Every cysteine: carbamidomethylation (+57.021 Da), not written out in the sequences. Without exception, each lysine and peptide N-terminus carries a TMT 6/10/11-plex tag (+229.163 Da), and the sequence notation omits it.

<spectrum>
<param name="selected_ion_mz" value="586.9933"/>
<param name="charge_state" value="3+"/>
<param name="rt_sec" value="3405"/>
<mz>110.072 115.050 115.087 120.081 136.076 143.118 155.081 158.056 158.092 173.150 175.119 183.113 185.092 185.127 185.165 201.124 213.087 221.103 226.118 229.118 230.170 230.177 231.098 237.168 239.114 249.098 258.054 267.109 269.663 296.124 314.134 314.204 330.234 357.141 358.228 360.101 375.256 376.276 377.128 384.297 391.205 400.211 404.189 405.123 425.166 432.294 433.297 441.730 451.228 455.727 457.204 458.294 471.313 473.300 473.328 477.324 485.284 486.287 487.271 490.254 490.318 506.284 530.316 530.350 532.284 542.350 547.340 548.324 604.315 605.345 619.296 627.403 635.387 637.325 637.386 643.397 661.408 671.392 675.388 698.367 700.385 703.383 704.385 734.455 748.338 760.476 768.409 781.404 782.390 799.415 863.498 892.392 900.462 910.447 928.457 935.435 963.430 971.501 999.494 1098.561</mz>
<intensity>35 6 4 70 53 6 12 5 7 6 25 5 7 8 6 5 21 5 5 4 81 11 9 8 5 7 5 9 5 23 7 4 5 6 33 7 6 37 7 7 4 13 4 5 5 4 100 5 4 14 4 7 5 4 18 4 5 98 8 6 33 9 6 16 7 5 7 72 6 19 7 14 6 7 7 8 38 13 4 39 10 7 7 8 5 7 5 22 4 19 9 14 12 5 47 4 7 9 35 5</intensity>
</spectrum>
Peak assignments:
376.28: y1+ +K
433.30: y2+ +G
548.32: y3+ +N(deam)
661.41: y4+ +L
760.48: y5+ +V
358.23: b1+ +Q
486.29: b2+ +Q
698.37: b4+ +PD
799.42: b5+ +T
928.46: b6+ +E
999.49: b7+ +A
1098.56: b8+ +V
530.32: y3-H2O+
643.40: y4-H2O+
781.40: b5-H2O+
782.39: b5-NH3+
910.45: b6-H2O+
330.23: a1+
458.29: a2+
900.46: a6+
971.50: a7+
296.12: internal PDT-H2O
314.13: internal PDT
230.17: whole tag
Peptide matches: {"QQPDTEAVLN(deam)GK": 0.99}
Modifications: deamidation on N10
Formula: C70[13C]8H129N17[15N]2O26
Calculated monoisotopic mass: 1757.9565 Da
Mass error: +0.9 ppm
Share of listed intensity explained: 49%
Bond coverage: 10 of 11
Source protein: Methylosome subunit pICln (CLNS1A, P54105)
Position in protein: 19-30
Neutral mass: 1757.958 Da

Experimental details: Sample: Homo sapiens. Sample conditions: run type: fraction series; material: cells; fraction: 2. Cleaved with trypsin. Acquisition: HCD on Q Exactive HF.